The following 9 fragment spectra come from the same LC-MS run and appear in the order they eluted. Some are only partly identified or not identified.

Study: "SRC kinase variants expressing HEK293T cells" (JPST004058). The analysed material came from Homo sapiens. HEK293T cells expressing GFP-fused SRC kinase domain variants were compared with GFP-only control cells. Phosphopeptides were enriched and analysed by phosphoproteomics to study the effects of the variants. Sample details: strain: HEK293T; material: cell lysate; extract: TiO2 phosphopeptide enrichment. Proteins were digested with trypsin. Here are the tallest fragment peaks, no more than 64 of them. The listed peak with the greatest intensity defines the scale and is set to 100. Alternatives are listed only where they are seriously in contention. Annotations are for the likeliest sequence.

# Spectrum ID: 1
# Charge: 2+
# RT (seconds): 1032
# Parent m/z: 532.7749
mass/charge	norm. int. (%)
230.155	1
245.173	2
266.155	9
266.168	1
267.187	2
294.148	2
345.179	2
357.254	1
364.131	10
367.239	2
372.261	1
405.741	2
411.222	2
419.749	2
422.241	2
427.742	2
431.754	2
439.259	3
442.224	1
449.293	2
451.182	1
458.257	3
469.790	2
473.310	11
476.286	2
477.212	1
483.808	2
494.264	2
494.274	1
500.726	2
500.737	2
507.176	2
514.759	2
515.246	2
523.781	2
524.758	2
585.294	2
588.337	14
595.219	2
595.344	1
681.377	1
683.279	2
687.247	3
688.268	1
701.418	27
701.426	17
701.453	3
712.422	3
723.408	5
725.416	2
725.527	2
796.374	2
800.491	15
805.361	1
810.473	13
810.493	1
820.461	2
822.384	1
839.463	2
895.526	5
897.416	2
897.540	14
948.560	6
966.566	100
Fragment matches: 372.261 (y3 +KPK) | 473.310 (y4 +T) | 588.337 (y5 +D) | 701.418 (y6 +L) | 800.491 (y7 +V) | 897.540 (y8 +P) | 364.131 (b3 +S[+79.9663]PV) | 477.212 (b4 +L) | 494.264 (b5-H3PO4) | 723.408 (b7-H3PO4) | 820.461 (b8-H3PO4) | 345.179 (internal DTK)
Candidates, best first:
1. S[+79.9663]PVLDTKPK (high)
Formula: C44H78N11O17P; Calculated monoisotopic mass: 1063.5315 Da; Precursor error: +3.5 ppm

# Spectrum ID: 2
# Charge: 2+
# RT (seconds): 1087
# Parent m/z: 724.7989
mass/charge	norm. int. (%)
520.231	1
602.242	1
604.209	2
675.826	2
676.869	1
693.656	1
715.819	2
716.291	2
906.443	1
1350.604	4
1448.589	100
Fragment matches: 604.209 (y4) | 716.291 (precursor-NH3++) | 1448.589 (precursor)
Candidates, best first:
1. RLMAEDEEGY[+79.9663]R (low)

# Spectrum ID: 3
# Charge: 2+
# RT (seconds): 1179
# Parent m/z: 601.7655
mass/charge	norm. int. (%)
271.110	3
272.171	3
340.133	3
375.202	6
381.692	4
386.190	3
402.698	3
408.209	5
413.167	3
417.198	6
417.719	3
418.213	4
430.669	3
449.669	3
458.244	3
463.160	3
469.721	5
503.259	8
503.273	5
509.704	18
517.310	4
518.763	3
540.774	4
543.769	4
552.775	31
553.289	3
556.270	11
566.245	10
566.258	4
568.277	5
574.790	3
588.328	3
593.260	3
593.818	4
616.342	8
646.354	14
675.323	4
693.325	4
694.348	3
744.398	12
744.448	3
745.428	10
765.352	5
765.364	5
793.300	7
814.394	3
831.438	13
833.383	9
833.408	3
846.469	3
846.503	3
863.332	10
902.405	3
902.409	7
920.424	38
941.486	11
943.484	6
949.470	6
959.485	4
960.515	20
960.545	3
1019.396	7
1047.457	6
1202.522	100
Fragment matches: 556.270 (y5) | 693.325 (y6 +H) | 430.669 (y7++ +S[+79.9663]) | 509.704 (y9++ +SA) | 566.245 (y10++ +L) | 863.332 (b8) | 1047.457 (b10 +LA) | 675.323 (y6-H2O) | 833.383 (y8-H3PO4) | 417.198 (y8-H3PO4++) | 920.424 (y9-H3PO4) | 765.352 (b8-H3PO4) | 949.470 (b10-H3PO4) | 552.775 (precursor-H3PO4++) | 593.260 (precursor-NH3++) | 1202.522 (precursor)
Candidates, best first:
1. ALSAS[+79.9663]HTDLAH (high)
Formula: C47H76N15O20P; Calculated monoisotopic mass: 1201.5129 Da; Precursor error: +3.0 ppm

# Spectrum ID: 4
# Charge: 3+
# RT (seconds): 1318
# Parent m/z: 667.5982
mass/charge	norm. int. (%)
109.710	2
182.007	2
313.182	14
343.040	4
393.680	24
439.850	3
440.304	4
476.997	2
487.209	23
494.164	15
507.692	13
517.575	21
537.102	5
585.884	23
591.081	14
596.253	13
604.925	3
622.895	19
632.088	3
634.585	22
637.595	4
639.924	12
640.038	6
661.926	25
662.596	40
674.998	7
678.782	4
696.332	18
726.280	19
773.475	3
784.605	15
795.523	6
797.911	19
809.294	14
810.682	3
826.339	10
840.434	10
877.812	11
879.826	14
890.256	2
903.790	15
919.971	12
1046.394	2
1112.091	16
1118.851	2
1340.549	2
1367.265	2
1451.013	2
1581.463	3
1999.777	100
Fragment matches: 393.680 (y5++) | 809.294 (y11++) | 877.812 (y12++ +H) | 826.339 (b7-H2O) | 661.926 (precursor-NH3+++)
Candidates, best first:
1. VFHTEDDQY[+79.9663]C[+57.0215]WQHR (low)

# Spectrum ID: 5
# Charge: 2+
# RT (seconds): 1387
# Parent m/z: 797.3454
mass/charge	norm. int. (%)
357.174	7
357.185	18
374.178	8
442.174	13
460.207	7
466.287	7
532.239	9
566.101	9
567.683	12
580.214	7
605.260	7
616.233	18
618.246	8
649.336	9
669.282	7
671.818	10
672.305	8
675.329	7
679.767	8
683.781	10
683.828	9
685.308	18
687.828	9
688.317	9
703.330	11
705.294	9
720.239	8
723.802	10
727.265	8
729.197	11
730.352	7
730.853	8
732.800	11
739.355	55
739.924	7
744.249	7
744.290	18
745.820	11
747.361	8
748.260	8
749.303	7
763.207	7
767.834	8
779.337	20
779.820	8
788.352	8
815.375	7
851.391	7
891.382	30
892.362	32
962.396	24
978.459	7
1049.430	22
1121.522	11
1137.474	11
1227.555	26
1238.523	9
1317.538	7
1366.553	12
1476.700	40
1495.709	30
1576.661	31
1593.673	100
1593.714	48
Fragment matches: 442.174 (y3 +S[+79.9663]QK) | 616.233 (y5 +SS) | 744.290 (y6 +Q) | 962.396 (y8 +AF) | 1049.430 (y9 +S) | 1366.553 (y12 +ETS) | 683.781 (y12++) | 357.174 (b3 +NLE) | 703.330 (b7) | 978.459 (b9 +FQ) | 727.265 (y6-NH3) | 685.308 (b7-H2O) | 675.329 (a7) | 788.352 (precursor-H2O++) | 1593.673 (precursor)
Candidates, best first:
1. NLETSSAFQSSS[+79.9663]QK (medium)
2. NLETSSAFQSS[+79.9663]SQK (very low)
3. NLETSSAFQS[+79.9663]SSQK (very low)

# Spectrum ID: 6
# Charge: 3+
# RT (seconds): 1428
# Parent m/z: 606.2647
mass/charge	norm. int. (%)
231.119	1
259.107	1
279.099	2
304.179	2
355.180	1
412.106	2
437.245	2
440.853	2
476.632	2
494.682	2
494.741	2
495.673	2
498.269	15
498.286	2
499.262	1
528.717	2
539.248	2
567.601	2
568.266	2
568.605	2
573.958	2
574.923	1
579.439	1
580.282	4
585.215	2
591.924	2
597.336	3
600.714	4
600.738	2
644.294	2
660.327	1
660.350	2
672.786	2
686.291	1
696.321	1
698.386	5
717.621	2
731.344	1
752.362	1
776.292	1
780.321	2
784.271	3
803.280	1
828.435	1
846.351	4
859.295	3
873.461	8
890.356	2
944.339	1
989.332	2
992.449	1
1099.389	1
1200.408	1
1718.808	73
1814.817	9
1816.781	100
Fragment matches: 660.327 (y5) | 873.461 (y7 +GR) | 494.741 (y8++ +D) | 780.321 (y13++) | 944.339 (b8) | 644.294 (b6-H3PO4) | 731.344 (b7-H3PO4) | 846.351 (b8-H3PO4) | 1816.781 (precursor)
Candidates, best first:
1. TRT[+79.9663]DSTSDGRPAWMR (very low)
2. TRTDS[+79.9663]TSDGRPAWMR (very low)
3. TRTDSTS[+79.9663]DGRPAWMR (very low)
4. TRTDST[+79.9663]SDGRPAWMR (very low)

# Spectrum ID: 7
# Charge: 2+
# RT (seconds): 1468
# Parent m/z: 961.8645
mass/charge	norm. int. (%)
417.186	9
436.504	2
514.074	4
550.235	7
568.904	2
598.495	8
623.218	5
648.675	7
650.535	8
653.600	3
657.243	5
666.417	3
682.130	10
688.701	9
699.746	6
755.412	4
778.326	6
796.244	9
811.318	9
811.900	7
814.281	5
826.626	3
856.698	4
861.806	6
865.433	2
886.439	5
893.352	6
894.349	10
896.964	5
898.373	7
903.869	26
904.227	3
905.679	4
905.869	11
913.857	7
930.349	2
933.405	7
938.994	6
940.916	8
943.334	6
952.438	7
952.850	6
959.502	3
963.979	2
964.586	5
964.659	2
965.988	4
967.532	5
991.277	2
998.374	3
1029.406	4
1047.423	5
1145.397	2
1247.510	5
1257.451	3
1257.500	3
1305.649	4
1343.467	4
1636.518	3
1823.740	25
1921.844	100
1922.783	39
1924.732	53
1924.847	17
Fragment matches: 943.334 (y7) | 1145.397 (y9 +DS) | 778.326 (b7) | 893.352 (b8 +D) | 1047.423 (y9-H3PO4) | 1247.510 (y11-H3PO4) | 952.850 (precursor-H2O++)
Candidates, best first:
1. IGDEYAEDSS[+79.9663]DEEDIR (medium)
2. IGDEYAEDS[+79.9663]SDEEDIR (very low)

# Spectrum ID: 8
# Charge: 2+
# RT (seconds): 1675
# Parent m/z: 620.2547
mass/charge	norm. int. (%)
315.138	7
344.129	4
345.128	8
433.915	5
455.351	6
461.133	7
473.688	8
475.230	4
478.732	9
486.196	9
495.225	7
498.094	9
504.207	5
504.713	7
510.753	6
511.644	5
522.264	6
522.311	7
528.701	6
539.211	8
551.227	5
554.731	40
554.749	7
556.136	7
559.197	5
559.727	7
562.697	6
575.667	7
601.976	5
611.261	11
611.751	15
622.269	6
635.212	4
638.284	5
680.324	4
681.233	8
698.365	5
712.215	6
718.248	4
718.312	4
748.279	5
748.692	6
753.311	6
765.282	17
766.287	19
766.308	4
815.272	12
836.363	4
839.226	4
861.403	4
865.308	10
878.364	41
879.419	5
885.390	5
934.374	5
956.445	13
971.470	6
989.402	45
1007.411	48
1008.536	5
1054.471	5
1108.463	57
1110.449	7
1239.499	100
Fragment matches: 765.282 (y5) | 878.364 (y6 +L) | 1007.411 (y7 +E) | 504.207 (y7++) | 1108.463 (y8 +T) | 554.731 (y8++) | 638.284 (b5) | 753.311 (b6 +D) | 989.402 (y7-H2O) | 344.129 (b3-H2O) | 1239.499 (precursor) | 635.212 (internal LYDY[+79.9663]) | 504.713 (y7++ M+1)
Candidates, best first:
1. MTELYDY[+79.9663]PK (low)
2. MTELY[+79.9663]DYPK (low)

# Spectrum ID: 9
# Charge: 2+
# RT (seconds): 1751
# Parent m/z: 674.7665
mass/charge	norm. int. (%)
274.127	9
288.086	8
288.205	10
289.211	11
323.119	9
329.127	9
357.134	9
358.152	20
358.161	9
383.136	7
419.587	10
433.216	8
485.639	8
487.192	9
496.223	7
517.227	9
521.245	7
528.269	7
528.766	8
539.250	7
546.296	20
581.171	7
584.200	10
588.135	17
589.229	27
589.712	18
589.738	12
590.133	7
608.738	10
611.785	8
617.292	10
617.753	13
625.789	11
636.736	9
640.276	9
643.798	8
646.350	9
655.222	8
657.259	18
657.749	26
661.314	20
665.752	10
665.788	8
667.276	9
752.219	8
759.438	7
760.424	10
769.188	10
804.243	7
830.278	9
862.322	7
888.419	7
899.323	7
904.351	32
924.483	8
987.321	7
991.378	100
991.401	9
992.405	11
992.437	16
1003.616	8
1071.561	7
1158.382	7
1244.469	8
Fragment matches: 546.296 (y4) | 661.314 (y5 +D) | 904.351 (y6 +Y[+79.9663]) | 991.378 (y7 +S) | 589.229 (y8++ +W) | 617.753 (y9++ +G) | 358.152 (b3 +NGW) | 528.269 (y4-H2O) | 487.192 (y7-H2O++) | 608.738 (y9-H2O++) | 665.752 (precursor-H2O++) | 358.161 (internal DIE)
Candidates, best first:
1. NGWSY[+79.9663]DIEER (high)
Formula: C55H78N15O23P; Calculated monoisotopic mass: 1347.5133 Da; Precursor error: +3.8 ppm